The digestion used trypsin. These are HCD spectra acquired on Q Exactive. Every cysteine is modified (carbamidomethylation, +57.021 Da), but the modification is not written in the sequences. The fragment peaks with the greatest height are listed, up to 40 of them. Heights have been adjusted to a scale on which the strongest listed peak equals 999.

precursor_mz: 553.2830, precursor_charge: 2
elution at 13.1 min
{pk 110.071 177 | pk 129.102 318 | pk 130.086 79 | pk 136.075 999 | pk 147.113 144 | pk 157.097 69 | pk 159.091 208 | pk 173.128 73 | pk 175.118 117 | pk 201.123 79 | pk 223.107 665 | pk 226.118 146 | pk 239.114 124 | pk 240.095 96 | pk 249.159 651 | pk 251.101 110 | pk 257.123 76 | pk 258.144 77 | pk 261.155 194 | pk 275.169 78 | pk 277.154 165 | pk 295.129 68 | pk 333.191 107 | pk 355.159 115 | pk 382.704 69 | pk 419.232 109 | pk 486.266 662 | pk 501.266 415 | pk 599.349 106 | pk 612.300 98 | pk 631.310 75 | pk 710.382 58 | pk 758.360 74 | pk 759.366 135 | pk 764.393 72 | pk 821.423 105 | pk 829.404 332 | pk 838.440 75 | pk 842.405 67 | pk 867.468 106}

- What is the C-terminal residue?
  That is lysine (K).

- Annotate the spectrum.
  129.102 -> y1-H2O, 130.086 -> y1-NH3, 136.075 -> imm(Y), 147.113 -> y1, 226.118 -> int QP, 249.159 -> a2, 258.144 -> y2-NH3, 275.169 -> y2, 277.154 -> b2, 355.159 -> int EQP, 501.266 -> y4, 612.300 -> y5-NH3, 758.360 -> y6, 829.404 -> y7

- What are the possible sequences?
  YLAEQPEQK (firm)

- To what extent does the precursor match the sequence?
  Calculation gives m/z 553.2798, hence an error of +5.7 ppm.